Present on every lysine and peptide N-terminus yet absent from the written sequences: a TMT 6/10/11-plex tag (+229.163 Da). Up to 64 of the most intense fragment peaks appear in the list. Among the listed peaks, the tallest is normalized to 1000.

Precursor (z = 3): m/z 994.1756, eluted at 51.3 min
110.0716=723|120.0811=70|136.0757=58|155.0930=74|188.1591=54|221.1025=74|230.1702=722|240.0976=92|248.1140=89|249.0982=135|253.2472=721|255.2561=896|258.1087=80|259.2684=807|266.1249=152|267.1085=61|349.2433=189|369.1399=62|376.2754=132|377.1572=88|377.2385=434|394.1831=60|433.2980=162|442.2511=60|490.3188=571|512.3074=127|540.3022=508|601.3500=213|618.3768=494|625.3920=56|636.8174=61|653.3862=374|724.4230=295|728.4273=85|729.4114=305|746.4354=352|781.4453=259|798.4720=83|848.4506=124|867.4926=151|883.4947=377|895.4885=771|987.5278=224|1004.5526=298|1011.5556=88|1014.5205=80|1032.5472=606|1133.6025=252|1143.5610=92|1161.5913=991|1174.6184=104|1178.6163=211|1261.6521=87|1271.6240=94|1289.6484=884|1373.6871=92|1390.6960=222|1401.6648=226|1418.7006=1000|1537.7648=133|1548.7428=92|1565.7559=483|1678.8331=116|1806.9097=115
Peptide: FYLAGNHEQEFLQYQHQQGGK
Confidence in the match: confident, 99%
Modifications: only the fixed ones | Molecular formula: C130[13C]8H200N34[15N]2O38 | Calculated monoisotopic mass: 2979.5033 Da | Precursor mass error: +0.5 ppm | Explained intensity: 76% | Cleavages seen: 20 of 20 | Precursor neutral mass: 2979.505 Da | Order not shown by the fragments: none
Assigned peaks: 110.0716 imm. H, 120.0811 imm. F, 136.0757 imm. Y, 230.1702 tag ion, 240.0976 internal EQ-H2O, 249.0982 internal HE-H2O, 258.1087 internal EQ, 266.1249 internal QH, 267.1085 internal HE, 349.2433 a1, 376.2754 y1, 377.2385 b1, 394.1831 internal QHQ, 433.2980 y2, 442.2511 y6++, 490.3188 y3, 512.3074 a2, 540.3022 b2, 601.3500 y4-NH3, 618.3768 y4, 625.3920 a3, 636.8174 b9-NH3++, 653.3862 b3, 724.4230 b4, 729.4114 y5-NH3, 746.4354 y5, 781.4453 b5, 867.4926 a6, 883.4947 y6, 895.4885 b6, 1004.5526 a7, 1011.5556 y7, 1032.5472 b7, 1161.5913 b8, 1174.6184 y8, 1261.6521 a9, 1289.6484 b9, 1390.6960 a10, 1401.6648 b10-NH3, 1418.7006 b10, 1537.7648 a11, 1548.7428 b11-NH3, 1565.7559 b11, 1678.8331 b12, 1806.9097 b13

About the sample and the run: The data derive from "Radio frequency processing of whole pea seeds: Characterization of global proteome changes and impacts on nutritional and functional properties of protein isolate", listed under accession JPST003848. Organism of origin: Lathyrus oleraceus subsp. oleraceus. Sample details: material: seed protein isolate. Proteolysis was carried out with trypsin. Data acquired on Q Exactive.